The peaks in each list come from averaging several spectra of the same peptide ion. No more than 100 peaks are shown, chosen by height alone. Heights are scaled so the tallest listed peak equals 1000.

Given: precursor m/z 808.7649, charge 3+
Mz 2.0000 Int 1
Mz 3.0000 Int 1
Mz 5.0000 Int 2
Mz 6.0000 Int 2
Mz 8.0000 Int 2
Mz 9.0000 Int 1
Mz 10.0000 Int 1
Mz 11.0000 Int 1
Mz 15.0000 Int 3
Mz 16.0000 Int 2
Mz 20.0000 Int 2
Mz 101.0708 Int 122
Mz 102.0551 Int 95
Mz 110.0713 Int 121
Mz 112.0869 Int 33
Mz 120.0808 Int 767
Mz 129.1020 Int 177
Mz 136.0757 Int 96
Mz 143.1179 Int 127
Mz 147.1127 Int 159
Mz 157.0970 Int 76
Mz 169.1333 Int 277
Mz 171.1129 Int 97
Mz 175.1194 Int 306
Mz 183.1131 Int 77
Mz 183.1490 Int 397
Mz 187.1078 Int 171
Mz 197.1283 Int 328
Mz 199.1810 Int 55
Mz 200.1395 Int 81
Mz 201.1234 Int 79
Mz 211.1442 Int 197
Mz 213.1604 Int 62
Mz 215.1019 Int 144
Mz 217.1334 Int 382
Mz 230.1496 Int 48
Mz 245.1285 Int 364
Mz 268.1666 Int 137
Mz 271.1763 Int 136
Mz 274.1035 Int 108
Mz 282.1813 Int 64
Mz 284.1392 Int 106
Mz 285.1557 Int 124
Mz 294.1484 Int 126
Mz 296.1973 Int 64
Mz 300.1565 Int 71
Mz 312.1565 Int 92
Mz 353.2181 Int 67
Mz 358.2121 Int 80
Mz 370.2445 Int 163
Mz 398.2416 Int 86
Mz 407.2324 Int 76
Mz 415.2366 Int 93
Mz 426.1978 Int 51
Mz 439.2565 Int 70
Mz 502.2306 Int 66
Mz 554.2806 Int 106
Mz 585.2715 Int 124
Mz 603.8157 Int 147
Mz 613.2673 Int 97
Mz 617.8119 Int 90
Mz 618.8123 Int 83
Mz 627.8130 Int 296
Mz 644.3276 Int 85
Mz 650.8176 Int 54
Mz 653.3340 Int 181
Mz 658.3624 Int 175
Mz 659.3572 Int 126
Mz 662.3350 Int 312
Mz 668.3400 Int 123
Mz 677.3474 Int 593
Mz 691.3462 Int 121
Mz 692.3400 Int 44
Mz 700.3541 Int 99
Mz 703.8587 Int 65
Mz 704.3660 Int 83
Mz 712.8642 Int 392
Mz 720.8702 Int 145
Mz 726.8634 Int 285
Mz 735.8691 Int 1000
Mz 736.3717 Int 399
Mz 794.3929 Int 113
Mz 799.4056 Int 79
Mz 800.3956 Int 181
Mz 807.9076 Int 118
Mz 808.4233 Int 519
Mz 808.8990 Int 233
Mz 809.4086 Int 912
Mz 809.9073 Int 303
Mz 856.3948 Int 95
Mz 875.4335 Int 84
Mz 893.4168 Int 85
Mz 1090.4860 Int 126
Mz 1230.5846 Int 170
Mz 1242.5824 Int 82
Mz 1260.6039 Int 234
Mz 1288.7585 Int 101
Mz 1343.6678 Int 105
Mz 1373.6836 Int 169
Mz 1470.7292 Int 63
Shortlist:
* VGAGLPVIENLQNLLNAGDELM(+15.99)K - 0.90
PTMs: oxidation on M22
Theoretical neutral mass: 2423.2730 Da
From protein: Bifunctional aspartokinase/homoserine dehydrogenase 1 (thrA, P00561)
Location: 609-631
Protein's organism: Escherichia coli
Order not fixed by the main ion series: V1-G2, A3-G4, P6-E20
Annotated peaks:
147.1127	y(1) +K
294.1484	y(2) +M(+15.99)
407.2324	y(3) +L
157.0970	b(2) +VG
285.1557	b(4) +AG
398.2416	b(5) +L
230.1496	y(2)-CH4SO
644.3276	y(6)-CH4SO
1343.6678	y(12)-H2O
129.1020	a(2)
200.1395	a(3)
370.2445	a(5)
101.0708	imm. Q
102.0551	imm. E

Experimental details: Sample source (organism): Escherichia coli. How were the ions fragmented? By HCD.